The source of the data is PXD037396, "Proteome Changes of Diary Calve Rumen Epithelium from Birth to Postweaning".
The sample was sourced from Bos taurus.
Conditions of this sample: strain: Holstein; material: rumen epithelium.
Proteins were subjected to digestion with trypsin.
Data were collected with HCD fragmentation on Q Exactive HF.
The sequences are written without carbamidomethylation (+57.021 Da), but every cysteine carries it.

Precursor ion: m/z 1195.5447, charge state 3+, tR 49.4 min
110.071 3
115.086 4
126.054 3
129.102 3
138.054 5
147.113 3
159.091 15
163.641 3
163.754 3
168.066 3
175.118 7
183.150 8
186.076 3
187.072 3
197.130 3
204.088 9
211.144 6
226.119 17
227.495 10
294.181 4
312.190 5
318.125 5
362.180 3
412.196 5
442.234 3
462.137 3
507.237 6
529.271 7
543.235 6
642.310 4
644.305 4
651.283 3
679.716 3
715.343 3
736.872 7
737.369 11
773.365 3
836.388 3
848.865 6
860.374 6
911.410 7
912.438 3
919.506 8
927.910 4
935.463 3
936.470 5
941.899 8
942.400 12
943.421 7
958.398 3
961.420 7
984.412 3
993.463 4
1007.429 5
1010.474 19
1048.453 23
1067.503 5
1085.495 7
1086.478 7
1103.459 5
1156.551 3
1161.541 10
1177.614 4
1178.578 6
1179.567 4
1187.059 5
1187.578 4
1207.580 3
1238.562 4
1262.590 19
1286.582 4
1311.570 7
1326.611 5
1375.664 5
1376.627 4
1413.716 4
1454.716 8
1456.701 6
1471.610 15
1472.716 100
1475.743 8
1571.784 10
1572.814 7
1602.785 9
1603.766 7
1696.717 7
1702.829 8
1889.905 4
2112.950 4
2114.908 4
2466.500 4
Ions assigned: 147.113 -> y1, 442.234 -> y4, 529.271 -> y5, 644.305 -> y6, 860.374 -> y8, 961.420 -> y9, 1048.453 -> y10, 1161.541 -> y11, 1262.590 -> y12, 1375.664 -> y13, 1472.716 -> y14, 736.872 -> y14²⁺, 1571.784 -> y15, 1702.829 -> y16, 507.237 -> b4, 651.283 -> b6, 911.410 -> b8, 1010.474 -> b9, 1067.503 -> b10, 1311.570 -> b12, 1471.610 -> b13, 1696.717 -> b15, 848.865 -> b15²⁺, 941.899 -> b16²⁺, 1007.429 -> b17²⁺, 129.102 -> y1-H2O, 943.421 -> y9-H2O, 1454.716 -> y14-H2O, 993.463 -> b9-NH3, 183.150 -> PI-CO internal, 187.072 -> GE internal, 197.130 -> VP internal, 211.144 -> PI internal, 226.119 -> PQ internal, 294.181 -> PIT-H2O internal, 312.190 -> PIT internal, 318.125 -> WM internal, 412.196 -> PQW internal, 543.235 -> PQWM internal, 642.310 -> PQWMV internal, 110.071 -> H immonium, 159.091 -> W immonium, 737.369 -> y14²⁺+i, 942.400 -> b16²⁺+i
Candidates:
1. KFCASGPYVGEDCPQWMVPITISTSEDSSHAK, confident
Elemental formula: C155H234N40O52S3
Mass error: +1.8 ppm
Explained intensity: 67%
Bond coverage: 21 of 31
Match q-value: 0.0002
Species: Bos taurus
Neutral mass: 3583.612 Da
Order not shown by the fragments: K1-A4, S5-G6, P7-Y8, E11-D12, P14-Q15, S25-E26, S29-A31